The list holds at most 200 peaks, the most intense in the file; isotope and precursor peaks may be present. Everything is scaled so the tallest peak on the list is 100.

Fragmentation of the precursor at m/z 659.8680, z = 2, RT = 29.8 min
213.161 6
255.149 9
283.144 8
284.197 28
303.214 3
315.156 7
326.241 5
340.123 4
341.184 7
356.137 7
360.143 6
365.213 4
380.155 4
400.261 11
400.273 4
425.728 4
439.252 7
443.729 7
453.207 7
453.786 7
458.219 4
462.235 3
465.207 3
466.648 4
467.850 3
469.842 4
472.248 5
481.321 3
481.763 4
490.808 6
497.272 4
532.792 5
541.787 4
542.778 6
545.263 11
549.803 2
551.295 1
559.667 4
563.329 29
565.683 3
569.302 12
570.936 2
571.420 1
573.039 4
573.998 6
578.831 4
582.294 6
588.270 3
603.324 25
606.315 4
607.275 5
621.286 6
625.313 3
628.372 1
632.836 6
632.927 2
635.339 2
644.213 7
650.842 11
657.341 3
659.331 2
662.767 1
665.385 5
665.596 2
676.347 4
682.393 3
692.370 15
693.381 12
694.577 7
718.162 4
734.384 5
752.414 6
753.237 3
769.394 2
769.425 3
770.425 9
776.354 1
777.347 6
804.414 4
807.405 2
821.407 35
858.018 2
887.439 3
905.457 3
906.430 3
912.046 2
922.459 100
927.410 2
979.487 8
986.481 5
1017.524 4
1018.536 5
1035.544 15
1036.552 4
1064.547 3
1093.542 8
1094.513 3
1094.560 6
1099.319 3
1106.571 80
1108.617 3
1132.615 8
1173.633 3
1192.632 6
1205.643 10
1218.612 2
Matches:
- IVAITEEYPRK	confident, 99%
Precursor error: -5.9 ppm; Explained intensity: 47%; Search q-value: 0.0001; From protein: Desmoglein 2 (DSG2, A0AAA9RYG1); Residues the ladder does not order: R10-K11
What each peak is: y7+ (922.459), y9+ (1106.571), y6+ (821.407), y4+ (563.329), b3+ (284.197), y10++ (603.324), y8+ (1035.544), y5+ (692.370), y3+ (400.261), y10+ (1205.643), b2+ (213.161), y8-NH3+ (1018.536), y8-H2O+ (1017.524), y8+ iso1 (1036.552), y2+ (303.214)

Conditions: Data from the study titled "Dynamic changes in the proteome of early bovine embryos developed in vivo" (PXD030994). organism=Bos taurus. Embryo pools lysed, reduced, alkylated and Trypsin/LysC digested with PreOmics iST kit; one embryo-equivalent (~300 ng) on Aurora C18 nanoLC column, 120 min gradient, timsTOF Pro DDA-PASEF; spectral counting quantification. Sample conditions: strain: Holstein (donor dams); material: pooled embryos; setting: developed in vivo; time: blastocyst. Digestion of the proteins employed trypsin. The spectra were recorded on timsTOF Pro.